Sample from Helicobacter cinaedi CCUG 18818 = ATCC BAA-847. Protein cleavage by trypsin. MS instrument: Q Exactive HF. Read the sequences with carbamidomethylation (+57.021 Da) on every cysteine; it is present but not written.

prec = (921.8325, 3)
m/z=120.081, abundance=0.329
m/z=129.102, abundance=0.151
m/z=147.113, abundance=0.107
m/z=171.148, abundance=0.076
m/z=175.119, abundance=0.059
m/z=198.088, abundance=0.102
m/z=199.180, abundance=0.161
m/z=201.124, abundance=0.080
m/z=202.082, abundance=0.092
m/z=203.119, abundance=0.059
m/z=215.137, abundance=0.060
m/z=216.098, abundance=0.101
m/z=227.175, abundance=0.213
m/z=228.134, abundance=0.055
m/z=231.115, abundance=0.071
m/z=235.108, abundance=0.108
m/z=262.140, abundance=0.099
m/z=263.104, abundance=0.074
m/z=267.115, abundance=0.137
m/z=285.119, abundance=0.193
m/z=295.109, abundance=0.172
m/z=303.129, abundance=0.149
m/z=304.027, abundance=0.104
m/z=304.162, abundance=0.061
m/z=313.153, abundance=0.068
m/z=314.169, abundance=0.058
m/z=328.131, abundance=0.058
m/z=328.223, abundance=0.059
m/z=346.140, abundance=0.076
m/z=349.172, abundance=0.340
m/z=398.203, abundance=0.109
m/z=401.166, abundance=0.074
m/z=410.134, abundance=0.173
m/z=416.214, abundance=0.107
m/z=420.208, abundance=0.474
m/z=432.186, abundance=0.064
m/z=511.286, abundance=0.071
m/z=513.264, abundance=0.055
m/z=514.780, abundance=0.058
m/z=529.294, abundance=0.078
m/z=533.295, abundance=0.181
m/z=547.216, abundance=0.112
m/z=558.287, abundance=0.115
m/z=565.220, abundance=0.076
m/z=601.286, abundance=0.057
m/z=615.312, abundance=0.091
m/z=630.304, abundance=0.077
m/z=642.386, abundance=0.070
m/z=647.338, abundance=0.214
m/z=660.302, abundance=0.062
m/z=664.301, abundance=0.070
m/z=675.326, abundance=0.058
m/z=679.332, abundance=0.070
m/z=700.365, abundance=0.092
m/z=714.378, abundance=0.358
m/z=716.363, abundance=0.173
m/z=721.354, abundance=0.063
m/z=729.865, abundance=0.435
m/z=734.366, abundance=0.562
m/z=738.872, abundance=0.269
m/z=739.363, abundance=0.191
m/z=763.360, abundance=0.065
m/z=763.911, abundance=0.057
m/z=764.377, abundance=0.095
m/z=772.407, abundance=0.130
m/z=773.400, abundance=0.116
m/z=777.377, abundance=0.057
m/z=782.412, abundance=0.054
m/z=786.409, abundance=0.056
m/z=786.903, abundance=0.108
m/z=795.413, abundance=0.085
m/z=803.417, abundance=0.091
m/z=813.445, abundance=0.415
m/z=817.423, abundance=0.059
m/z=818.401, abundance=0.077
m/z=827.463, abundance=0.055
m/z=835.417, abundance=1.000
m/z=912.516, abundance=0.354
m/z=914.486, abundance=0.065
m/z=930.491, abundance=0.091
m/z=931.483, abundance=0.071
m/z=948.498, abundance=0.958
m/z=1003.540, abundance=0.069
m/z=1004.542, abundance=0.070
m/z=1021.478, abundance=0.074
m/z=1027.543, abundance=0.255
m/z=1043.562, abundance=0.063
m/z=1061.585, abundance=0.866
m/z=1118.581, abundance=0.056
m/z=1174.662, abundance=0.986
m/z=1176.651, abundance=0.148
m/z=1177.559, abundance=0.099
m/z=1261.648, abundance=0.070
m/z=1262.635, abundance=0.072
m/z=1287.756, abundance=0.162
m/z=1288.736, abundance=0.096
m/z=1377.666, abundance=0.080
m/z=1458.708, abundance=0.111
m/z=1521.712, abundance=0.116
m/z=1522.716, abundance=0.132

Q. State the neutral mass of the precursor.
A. 2762.476 Da = 3 × (m/z − 1.00728).

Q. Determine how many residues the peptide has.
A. Its length is 26 residues.

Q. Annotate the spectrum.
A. 120.081 is F immonium, 129.102 is y1-H2O+, 147.113 is y1+, 198.088 is int(NT-H2O), 199.180 is int(II-CO), 201.124 is b2+, 202.082 is int(SN), 216.098 is int(NT), 227.175 is int(II), 228.134 is int(NI), 235.108 is int(FS), 262.140 is y2+, 263.104 is int(DF), 285.119 is int(SNT-H2O), 303.129 is int(SNT), 314.169 is int(VVD), 328.223 is int(TII), 349.172 is y3+, 416.214 is int(SNTI), 420.208 is y4+, 533.295 is y5+, 558.287 is b5+, 615.312 is b6+, 630.304 is y6-NH3+, 647.338 is y6+, 679.332 is b13-H2O++, 714.378 is b7+, 716.363 is y7-H2O+, 729.865 is b14-H2O++, 734.366 is y7+, 738.872 is b14++, 786.409 is b15-H2O++, 786.903 is b15-NH3++, 795.413 is b15++, 813.445 is b8+, 818.401 is y8-NH3+, 835.417 is y8+, 912.516 is b9+, 930.491 is y9-H2O+, 931.483 is y9-NH3+, 948.498 is y9+, 1027.543 is b10+, 1043.562 is y10-H2O+, 1061.585 is y10+, 1174.662 is y11+, 1261.648 is b12+, 1287.756 is y12+, 1458.708 is b14-H2O+

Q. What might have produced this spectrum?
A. LSDNKGVVVDFSNTIIILTSNIASDK, 99%

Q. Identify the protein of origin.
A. Chaperone protein ClpB (clpA, A0AAI8MLV8), residues 701 to 726.

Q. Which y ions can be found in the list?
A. y1, y2, y3, y4, y5, y6, y7, y8, y9, y10, y11 and y12.

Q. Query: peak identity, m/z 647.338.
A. The ion y6+ gives the peak at m/z 647.338; it corresponds to the last 6 residues (NIASDK), charge 1+.